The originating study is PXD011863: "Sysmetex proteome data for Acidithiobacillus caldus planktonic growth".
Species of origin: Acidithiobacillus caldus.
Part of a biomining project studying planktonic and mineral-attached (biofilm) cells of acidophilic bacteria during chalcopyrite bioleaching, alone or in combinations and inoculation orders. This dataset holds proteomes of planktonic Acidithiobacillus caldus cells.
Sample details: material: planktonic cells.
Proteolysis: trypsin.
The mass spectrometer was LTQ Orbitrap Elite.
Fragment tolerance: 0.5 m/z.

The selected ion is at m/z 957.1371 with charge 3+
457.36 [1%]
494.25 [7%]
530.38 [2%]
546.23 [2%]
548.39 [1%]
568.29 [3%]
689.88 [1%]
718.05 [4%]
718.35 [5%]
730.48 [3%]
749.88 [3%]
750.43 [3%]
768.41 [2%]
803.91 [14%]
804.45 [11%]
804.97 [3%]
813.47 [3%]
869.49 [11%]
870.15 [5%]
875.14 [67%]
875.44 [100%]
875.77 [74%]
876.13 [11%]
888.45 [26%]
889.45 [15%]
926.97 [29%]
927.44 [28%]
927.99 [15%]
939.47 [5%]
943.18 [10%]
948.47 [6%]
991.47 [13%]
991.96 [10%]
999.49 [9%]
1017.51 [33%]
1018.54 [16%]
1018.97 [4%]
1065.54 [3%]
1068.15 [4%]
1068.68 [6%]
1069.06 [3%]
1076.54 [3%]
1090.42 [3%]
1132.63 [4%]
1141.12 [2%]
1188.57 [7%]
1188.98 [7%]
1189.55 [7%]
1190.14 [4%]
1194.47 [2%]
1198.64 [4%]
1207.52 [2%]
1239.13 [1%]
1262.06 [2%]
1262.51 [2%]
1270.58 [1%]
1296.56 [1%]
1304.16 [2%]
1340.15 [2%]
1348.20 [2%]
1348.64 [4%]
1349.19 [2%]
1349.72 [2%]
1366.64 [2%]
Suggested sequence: MDNPMEVSPIRTPRIDEPAPEFTAR
ID confidence: 90%
Runners-up: none
PTMs: none
Chemical formula: C123H197N35O40S2
Intensity explained: 50%
Bond coverage: 7 of 24
Precursor neutral mass: 2868.389 Da
Order not shown by the fragments: M1-D2, N3-M5, V7-D16, P18-E21, F22-T23, A24-R25
Peak annotations:
m/z 875.77: b23+++
m/z 875.14: y23+++
m/z 1017.51: y9
m/z 926.97: b16++
m/z 888.45: y8
m/z 1018.54: y9 isotope
m/z 889.45: y8 isotope
m/z 803.91: b14-H2O++
m/z 991.47: b17++
m/z 999.49: y9-H2O
m/z 1188.57: b21++
m/z 494.25: y4
m/z 718.35: b6
m/z 1076.54: y19++
m/z 1141.12: y20++